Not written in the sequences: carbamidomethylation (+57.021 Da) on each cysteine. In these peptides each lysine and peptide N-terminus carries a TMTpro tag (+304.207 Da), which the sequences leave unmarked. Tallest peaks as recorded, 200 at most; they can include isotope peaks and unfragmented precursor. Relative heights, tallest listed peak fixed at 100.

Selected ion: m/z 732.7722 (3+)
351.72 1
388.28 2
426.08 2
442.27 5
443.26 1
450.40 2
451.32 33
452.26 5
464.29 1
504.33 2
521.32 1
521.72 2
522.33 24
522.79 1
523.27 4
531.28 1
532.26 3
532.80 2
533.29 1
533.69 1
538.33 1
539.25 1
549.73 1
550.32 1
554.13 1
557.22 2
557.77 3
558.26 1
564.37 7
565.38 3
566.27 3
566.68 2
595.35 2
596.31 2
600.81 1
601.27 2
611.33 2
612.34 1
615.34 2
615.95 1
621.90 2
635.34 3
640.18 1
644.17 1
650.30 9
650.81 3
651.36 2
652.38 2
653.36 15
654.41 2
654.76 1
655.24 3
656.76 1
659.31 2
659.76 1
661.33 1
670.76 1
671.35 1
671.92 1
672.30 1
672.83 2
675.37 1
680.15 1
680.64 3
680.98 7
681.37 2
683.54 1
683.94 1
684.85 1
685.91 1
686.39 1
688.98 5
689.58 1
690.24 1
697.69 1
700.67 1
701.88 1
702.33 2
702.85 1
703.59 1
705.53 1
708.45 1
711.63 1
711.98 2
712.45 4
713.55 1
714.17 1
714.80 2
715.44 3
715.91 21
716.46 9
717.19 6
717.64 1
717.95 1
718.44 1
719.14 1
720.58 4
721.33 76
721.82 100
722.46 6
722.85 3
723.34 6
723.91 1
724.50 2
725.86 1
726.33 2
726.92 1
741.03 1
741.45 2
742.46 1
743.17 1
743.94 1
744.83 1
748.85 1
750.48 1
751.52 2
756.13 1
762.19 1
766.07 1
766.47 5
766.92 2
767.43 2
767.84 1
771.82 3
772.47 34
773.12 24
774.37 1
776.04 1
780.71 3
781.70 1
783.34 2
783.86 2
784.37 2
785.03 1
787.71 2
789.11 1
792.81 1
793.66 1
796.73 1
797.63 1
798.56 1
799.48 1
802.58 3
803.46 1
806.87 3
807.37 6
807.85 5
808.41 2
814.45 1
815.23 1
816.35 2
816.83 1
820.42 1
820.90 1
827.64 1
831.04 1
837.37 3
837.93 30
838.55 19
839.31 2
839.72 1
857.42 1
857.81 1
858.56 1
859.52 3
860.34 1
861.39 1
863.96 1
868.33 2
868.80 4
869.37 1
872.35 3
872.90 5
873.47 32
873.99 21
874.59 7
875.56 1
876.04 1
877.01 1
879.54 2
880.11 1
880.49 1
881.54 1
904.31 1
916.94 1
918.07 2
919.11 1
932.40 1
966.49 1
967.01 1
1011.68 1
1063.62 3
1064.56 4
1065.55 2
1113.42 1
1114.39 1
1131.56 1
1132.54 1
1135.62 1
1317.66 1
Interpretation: LGSVNENLSVLLMAK
Estimated confidence: 0.90
Mass error: +4.7 ppm
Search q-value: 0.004
Organism: Macaca mulatta
Residues whose order the peaks leave open: L1-L8, S9-V10
Peak labels: 772.47: b12^2; 451.32: y1; 873.47: b14^2; 837.93: b13^2; 522.33: y2; 715.91: b11^2; 653.36: y3; 650.30: b10-H2O^2; 766.47: y4; 452.26: y1 iso1; 566.27: b8^2; 635.34: y3-H2O; 654.41: y3 iso1; 659.31: b10^2

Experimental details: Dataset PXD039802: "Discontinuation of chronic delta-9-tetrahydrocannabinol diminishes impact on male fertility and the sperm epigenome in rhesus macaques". The sample material stems from Macaca mulatta. The sample: run type: fraction series; material: seminal fluid; mixed conditions: pre-THC, moderate THC, heavy THC and post-discontinuation samples plus pooled reference. The enzyme used for digestion was trypsin. Data were collected on Orbitrap Fusion. Fragment m/z values are accurate only to about 0.5.